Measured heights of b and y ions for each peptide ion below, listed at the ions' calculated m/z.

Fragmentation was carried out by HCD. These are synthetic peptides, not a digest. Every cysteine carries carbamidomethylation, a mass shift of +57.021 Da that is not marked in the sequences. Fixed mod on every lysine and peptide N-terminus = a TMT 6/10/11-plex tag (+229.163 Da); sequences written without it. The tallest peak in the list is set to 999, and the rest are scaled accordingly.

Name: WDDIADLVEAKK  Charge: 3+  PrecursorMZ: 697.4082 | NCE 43
646.303:999[b3] 945.452:609[b6] 376.276:539[y1] 531.276:410[b2] 402.789:320[y3^2+] 573.387:320[y6^2+] 416.250:230[b1] 759.387:220[b4]
933.613:180[y4] 467.310:160[y4^2+] 804.571:160[y3] 1058.536:120[b7] 516.845:110[y5^2+] 733.534:100[y2] 830.425:100[b5] 1032.682:90[y5]
722.961:80[y9^2+] 367.270:70[y2^2+] 666.419:70[y8^2+] 630.900:60[y7^2+] 780.474:50[y10^2+] 1157.604:50[b8] 1286.647:50[b9] 1331.830:50[y8]
837.988:40[y11^2+] 1145.766:40[y6] 1260.793:40[y7] 857.974:30[b11^2+] 1357.684:20[b10]

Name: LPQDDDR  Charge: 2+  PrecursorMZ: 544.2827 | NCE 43
175.119:999[y1] 290.146:869[y2] 343.254:569[b1] 745.311:370[y6] 405.173:220[y3] 683.393:110[b4] 798.419:100[b5] 520.200:40[y4]
568.366:40[b3]

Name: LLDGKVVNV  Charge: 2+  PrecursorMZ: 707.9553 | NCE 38
571.365:999[b3] 343.254:549[b1] 844.545:549[y6] 456.338:310[b2] 592.394:280[b7^2+] 542.860:270[b6^2+] 649.416:250[b8^2+] 959.572:230[y7]
493.326:130[b5^2+] 1072.656:130[y8] 232.129:30[y2] 628.387:30[b4] 787.524:30[y5]

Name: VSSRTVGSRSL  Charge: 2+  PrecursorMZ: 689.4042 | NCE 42
623.857:999[b10^2+] 580.341:919[b9^2+] 329.239:659[b1] 416.271:320[b2] 618.357:300[y6] 719.405:260[y7] 219.134:220[y2] 519.289:220[y5]
1003.573:160[b8] 375.235:120[y3] 503.303:120[b3] 132.102:80[y1] 525.289:80[y10^2+] 962.538:80[y9] 430.264:60[b6^2+] 481.773:60[y9^2+]
859.520:60[b6] 916.541:60[b7] 1049.570:60[y10] 438.257:40[y8^2+] 462.267:40[y4]

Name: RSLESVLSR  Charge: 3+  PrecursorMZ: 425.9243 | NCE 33
561.336:999[y5] 375.235:709[y3] 451.269:649[b6^2+] 507.811:529[b7^2+] 358.219:500[b4^2+] 175.119:470[y1] 401.735:420[b5^2+] 551.327:330[b8^2+]
474.303:310[y4] 262.151:230[y2] 690.378:210[y6] 193.639:190[b1^2+] 237.155:170[b2^2+] 402.235:130[y7^2+] 803.462:110[y7] 901.530:80[b6]
237.655:60[y4^2+] 890.494:60[y8] 293.697:50[b3^2+] 802.462:50[b5] 715.430:20[b4] 188.121:10[y3^2+] 281.171:10[y5^2+]

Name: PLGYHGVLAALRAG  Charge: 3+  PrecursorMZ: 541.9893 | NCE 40
660.392:999[b4] 497.328:639[b3] 427.740:629[b6^2+] 827.510:539[y9] 671.420:529[y7] 399.229:509[b5^2+] 558.336:380[y6] 661.395:280[b11^2+]
770.488:170[y8] 487.299:130[y5] 440.307:110[b2] 477.274:110[b7^2+] 416.262:60[y4] 482.788:50[y10^2+] 303.178:40[y3] 533.816:40[b8^2+]
854.472:40[b6] 964.569:40[y10] 569.335:30[b9^2+] 797.451:20[b5] 147.076:10[y2] 327.223:10[b1] 604.853:10[b10^2+] 1184.653:10[y12]